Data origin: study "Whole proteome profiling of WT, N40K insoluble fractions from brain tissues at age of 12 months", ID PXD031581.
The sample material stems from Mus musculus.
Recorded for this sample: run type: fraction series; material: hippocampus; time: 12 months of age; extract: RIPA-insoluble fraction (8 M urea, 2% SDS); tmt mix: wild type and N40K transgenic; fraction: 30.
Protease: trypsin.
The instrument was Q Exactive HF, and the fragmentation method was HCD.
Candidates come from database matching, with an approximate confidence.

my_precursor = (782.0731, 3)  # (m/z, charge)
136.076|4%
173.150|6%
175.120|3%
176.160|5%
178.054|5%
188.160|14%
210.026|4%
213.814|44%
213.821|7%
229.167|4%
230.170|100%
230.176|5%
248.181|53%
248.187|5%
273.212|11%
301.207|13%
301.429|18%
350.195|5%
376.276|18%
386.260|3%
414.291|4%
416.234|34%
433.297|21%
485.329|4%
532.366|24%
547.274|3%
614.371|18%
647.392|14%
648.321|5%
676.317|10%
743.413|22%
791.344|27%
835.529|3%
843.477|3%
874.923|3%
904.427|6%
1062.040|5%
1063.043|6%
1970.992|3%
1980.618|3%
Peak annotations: 376.276 (y1), 433.297 (y2), 532.366 (y3), 647.392 (y4), 301.207 (b1), 416.234 (b2), 547.274 (b3), 676.317 (b4), 791.344 (b5), 904.427 (b6), 273.212 (a1), 648.321 (a4), 230.170 (tag ion)
Best match: [+229.1629]-ADMEDLM[+15.9949]SSK[+229.1629]DDVGK[+229.1629]
Posterior probability: 99%
Theoretical neutral mass: 2343.1906 Da; Error: +2.9 ppm; Share of listed intensity explained: 52%; Source protein: Myosin-10 (Myh10, Q61879); Position in protein: 1511-1525; Measured neutral mass: 2343.197 Da; Residues the ladder does not order: M7-D11